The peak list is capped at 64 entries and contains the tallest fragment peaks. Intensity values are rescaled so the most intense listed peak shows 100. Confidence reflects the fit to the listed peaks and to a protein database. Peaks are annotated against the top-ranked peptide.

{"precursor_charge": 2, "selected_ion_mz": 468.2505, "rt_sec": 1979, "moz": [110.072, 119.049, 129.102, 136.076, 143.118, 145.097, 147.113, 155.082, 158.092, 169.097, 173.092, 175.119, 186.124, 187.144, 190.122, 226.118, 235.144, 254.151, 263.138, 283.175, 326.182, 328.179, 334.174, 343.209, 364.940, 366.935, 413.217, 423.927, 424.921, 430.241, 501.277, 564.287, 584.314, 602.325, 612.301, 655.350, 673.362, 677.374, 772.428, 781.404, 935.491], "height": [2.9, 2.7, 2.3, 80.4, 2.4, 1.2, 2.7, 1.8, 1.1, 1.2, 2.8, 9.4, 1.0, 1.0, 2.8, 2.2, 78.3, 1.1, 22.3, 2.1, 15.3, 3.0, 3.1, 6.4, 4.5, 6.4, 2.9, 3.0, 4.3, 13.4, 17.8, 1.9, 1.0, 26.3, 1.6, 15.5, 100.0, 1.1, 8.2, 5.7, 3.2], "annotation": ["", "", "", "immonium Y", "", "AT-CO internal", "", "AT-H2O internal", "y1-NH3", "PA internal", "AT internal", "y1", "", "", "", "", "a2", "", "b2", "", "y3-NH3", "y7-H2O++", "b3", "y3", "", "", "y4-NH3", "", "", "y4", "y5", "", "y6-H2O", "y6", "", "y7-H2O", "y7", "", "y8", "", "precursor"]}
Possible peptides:
- YVATASPAR [0.99]
PTMs: none
Molecular formula: C41H66N12O13
Calculated monoisotopic mass: 934.4872 Da
Error: -0.8 ppm
Explained intensity: 89%
Residues whose order the peaks leave open: P7-A8

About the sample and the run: This sample is of Homo sapiens origin. Ions fragmented via HCD.